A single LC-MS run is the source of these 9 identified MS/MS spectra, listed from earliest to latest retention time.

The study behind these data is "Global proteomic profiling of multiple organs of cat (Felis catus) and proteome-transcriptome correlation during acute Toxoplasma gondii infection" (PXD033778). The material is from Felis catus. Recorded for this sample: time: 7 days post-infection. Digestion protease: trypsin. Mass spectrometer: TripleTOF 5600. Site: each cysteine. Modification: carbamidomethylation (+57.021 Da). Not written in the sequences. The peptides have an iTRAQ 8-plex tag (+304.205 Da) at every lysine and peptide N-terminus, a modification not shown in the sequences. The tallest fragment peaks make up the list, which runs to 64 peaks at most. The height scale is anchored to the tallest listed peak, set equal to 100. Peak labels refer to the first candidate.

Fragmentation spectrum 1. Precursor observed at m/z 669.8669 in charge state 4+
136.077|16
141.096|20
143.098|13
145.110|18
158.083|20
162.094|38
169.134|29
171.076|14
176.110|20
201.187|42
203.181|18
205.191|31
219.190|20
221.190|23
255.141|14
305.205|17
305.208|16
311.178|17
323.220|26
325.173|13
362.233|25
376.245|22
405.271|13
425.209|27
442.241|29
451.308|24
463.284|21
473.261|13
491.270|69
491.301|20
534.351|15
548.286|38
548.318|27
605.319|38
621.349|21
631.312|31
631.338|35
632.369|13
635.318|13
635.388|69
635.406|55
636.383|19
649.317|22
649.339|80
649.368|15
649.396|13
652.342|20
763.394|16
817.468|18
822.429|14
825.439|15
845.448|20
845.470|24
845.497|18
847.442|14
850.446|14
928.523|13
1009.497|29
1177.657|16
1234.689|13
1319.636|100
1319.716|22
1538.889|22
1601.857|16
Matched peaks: y1 +K = 451.308 | y3 +PS = 635.406 | y4^2 +K = 534.351 | b1 +A = 376.245 | b2 +D = 491.270 | b3 +G = 548.286 | b4 +T = 649.339 | b6 +PV = 845.470 | y9-64 = 1538.889 | b2-18 = 473.261 | b4-18 = 631.338 | a2 = 463.284 | a4 = 621.349 | a6 = 817.468 | cleaved tag = 305.208
Best match: ADGTPVTQGM[Oxidation]ETTKPSK - good
Elemental formula: C93[13C]21H194N29[15N]3O38S
Bond coverage: 8 of 16

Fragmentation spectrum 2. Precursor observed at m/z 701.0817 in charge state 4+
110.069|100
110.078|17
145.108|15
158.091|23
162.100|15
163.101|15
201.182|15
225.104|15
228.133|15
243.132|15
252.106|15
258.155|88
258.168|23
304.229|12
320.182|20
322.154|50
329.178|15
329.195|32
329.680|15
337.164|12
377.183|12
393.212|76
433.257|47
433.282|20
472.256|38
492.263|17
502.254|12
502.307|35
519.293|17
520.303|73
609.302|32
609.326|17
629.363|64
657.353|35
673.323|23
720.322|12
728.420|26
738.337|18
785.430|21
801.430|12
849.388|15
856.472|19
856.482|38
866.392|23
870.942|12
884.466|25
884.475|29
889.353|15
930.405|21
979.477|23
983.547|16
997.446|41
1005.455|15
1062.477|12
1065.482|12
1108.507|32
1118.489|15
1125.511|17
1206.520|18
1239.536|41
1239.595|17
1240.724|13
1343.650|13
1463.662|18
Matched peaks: y2 +M[Oxidation]R = 322.154 | y5^2 +HVD = 337.164 | y5^3 = 225.104 | y7 +QE = 930.405 | b2 +QS = 520.303 | b3 +H = 657.353 | b3^2 = 329.178 | b5 +AG = 785.430 | b5^2 = 393.212 | b6 +V = 884.475 | b7 +V = 983.547 | b13^2 = 870.942 | y1-17 = 158.091 | y2-64 = 258.155 | y8-64 = 997.446 | y9-64 = 1125.511 | b3-18^2 = 320.182 | a3 = 629.363 | int AGV = 228.133 | Imm-H = 110.069
Best match: QSHAGVVQYSHNQMQEHVDM[Oxidation]R - good
Elemental formula: C109[13C]7H181N38[15N]O38S2
Bond coverage: 9 of 20

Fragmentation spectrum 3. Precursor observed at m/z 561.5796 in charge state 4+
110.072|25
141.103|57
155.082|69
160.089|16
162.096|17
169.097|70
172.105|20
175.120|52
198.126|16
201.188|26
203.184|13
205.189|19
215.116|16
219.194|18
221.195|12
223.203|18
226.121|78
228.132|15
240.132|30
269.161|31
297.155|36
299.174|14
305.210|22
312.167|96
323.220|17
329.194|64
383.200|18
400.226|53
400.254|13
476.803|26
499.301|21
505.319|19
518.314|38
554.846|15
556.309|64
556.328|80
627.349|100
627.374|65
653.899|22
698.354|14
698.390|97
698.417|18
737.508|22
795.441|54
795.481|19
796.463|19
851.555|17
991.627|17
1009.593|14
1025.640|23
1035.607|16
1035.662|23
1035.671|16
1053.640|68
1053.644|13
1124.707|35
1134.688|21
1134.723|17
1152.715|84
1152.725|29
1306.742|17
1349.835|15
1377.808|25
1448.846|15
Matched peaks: y1 +R = 175.120 | y3 +PG = 329.194 | y4 +A = 400.226 | y5 +V = 499.301 | y6 +G = 556.328 | y7 +A = 627.349 | y8 +A = 698.390 | y9 +P = 795.441 | b1 +K = 737.508 | b2 +N = 851.555 | b3^2 +T = 476.803 | b4 +T = 1053.644 | b5 +V = 1152.715 | b7^2 +PG = 653.899 | b8 +A = 1377.808 | b9 +A = 1448.846 | y2-17 = 215.116 | y3-17 = 312.167 | y4-17 = 383.200 | b4-18^2 = 518.314 | b5-18 = 1134.723 | a8 = 1349.835 | int AP-28 = 141.103 | int PG = 155.082 | int AP = 169.097 | int AGV = 228.132 | int AAP = 240.132 | int PGAA = 297.155 | cleaved tag = 305.210
Best match: KNTTVPGAAPAAGVAPGR - firm
Elemental formula: C84[13C]14H167N29[15N]2O28
Bond coverage: 15 of 17

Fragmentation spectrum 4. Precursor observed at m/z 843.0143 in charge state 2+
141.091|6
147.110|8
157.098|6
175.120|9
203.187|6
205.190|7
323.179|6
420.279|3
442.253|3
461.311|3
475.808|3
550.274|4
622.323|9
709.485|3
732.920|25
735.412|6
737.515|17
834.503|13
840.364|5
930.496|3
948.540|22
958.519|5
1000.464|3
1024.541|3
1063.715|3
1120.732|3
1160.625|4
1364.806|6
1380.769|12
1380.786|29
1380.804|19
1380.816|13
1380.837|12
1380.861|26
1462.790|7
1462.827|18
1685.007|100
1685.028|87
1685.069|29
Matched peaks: y1 +R = 175.120 | y6 = 622.323 | y7 +L = 735.412 | y9 +VN = 948.540 | b1 +K = 737.515 | b4 +VNL = 1063.715 | b5 +G = 1120.732 | parent-17^2 = 834.503 | parent = 1685.028
Best match: KVNLGVGAYR - good
Elemental formula: C62[13C]14H129N21[15N]2O19
Bond coverage: 5 of 9

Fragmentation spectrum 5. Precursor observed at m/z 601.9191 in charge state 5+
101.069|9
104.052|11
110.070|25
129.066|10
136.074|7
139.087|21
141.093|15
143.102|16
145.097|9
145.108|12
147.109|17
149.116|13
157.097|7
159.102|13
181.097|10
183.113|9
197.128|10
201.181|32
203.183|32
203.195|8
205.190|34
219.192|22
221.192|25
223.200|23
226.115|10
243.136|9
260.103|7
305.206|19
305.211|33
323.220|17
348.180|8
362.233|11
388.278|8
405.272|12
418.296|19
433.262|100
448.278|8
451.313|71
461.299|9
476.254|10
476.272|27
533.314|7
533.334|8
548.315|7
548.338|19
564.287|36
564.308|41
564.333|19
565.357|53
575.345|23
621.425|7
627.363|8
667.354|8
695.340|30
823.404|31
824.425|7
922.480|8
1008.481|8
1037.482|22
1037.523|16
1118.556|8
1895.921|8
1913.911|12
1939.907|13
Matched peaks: y1 +K = 451.313 | y2 +N = 565.357 | y7^2 = 575.345 | b1 +Q = 433.262 | b2 +M = 564.308 | b3 +M = 695.340 | b4 +Q = 823.404 | b5 +V = 922.480 | b6 +D = 1037.523 | y2-17 = 548.338 | b14-18 = 1939.907 | a1 = 405.272 | a3 = 667.354 | Imm-Q = 101.069 | Imm-M = 104.052 | Imm-H = 110.070 | cleaved tag = 305.211
Best match: QMMQVDEHARPQTTLEQLNK - good
Elemental formula: C113[13C]14H213N37[15N]2O40S2
Bond coverage: 9 of 19

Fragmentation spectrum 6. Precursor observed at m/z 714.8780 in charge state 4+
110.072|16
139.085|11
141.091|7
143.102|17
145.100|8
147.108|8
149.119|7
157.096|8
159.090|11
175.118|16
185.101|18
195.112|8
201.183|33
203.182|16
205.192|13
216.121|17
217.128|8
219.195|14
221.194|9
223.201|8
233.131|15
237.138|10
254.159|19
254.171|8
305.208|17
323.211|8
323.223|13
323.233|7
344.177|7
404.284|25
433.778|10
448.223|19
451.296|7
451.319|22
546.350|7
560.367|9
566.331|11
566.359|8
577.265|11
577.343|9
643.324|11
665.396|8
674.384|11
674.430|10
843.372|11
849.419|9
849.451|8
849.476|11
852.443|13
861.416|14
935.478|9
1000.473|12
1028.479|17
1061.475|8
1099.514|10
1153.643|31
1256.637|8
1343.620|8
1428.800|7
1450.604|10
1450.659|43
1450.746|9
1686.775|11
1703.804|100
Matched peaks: y1 +R = 175.118 | y3 +SW = 448.223 | y4 +E = 577.265 | y7 +NAV = 861.416 | y9 +AE = 1061.475 | y12 +PYE = 1450.659 | y14 +PR = 1703.804 | b2^2 +KE = 433.778 | b5 +ATD = 1153.643 | b5^2 = 577.343 | y2-17 = 344.177 | y14-17 = 1686.775 | Imm-W = 159.090 | cleaved tag = 305.208
Best match: KEATDPRPYEAENAVESWR - good
Elemental formula: C111[13C]14H194N34[15N]2O40
Bond coverage: 8 of 18

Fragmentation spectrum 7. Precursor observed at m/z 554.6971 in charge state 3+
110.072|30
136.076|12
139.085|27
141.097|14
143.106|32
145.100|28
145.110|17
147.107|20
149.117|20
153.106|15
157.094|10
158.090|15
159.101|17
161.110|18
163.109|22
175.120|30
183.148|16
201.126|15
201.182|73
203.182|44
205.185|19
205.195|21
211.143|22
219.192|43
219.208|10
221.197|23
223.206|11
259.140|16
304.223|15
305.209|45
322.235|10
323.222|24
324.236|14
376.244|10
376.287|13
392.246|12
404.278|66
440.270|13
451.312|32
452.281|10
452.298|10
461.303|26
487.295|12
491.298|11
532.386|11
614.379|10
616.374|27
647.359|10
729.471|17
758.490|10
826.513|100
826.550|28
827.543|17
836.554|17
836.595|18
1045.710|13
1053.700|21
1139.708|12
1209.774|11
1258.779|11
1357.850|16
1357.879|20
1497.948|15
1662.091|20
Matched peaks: y1 +R = 175.120 | y5 = 616.374 | y6 +L = 729.471 | y7 +P = 826.513 | b1 +V = 404.278 | b2 +K = 836.595 | y1-17 = 158.090 | y2-17 = 259.140 | a1 = 376.287 | parent = 1662.091
Best match: VKPLLQVTR - firm
Elemental formula: C62[13C]14H136N20[15N]2O18
Bond coverage: 5 of 8

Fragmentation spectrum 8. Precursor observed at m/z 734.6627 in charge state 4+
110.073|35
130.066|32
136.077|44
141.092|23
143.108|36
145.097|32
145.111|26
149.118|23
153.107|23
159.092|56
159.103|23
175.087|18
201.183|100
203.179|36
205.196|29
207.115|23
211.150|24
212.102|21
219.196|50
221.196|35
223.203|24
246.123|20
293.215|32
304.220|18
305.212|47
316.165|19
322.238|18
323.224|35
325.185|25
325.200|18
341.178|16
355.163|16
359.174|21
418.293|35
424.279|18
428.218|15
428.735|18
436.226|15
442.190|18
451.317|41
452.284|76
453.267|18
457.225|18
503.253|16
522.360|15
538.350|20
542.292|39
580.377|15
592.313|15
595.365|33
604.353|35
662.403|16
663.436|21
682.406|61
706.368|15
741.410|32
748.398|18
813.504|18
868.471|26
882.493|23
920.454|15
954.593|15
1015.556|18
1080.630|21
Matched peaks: y1 +K = 451.317 | y2 +S = 538.350 | y3 +G = 595.365 | y4 +S = 682.406 | y5 +W = 868.471 | y6 +F = 1015.556 | b1 +F = 452.284 | a1 = 424.279 | Imm-W = 159.092 | cleaved tag = 305.212
Best match: FPPDKVLEDGTLFWSGSK - good
Elemental formula: C116[13C]21H211N30[15N]3O37
Bond coverage: 7 of 17

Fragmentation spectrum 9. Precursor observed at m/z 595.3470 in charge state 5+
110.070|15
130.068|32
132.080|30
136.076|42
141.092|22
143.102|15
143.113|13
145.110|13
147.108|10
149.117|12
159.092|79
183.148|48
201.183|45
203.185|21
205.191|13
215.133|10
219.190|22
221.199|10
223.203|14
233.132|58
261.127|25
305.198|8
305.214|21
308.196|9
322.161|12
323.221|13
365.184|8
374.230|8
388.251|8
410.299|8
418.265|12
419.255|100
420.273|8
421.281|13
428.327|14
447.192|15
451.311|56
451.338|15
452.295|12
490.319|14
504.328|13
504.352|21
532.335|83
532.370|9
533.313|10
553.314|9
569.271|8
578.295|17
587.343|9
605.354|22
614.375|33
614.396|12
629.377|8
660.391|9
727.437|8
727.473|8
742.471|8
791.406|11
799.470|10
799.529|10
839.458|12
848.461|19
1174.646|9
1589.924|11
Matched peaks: y1 +K = 451.311 | y2 +Y = 614.375 | y3 +L = 727.473 | y6^2 +PYW = 587.343 | b1 +N = 419.255 | b2 +L = 532.335 | b4 +PL = 742.471 | b9 = 1589.924 | a2 = 504.352 | int PIP = 308.196 | int PLGWD = 569.271 | int DGK = 605.354 | Imm-Y = 136.076 | Imm-W = 159.092
Best match: NLPLGWDGKPIPYWLYK - firm
Elemental formula: C124[13C]21H218N31[15N]3O32
Bond coverage: 8 of 16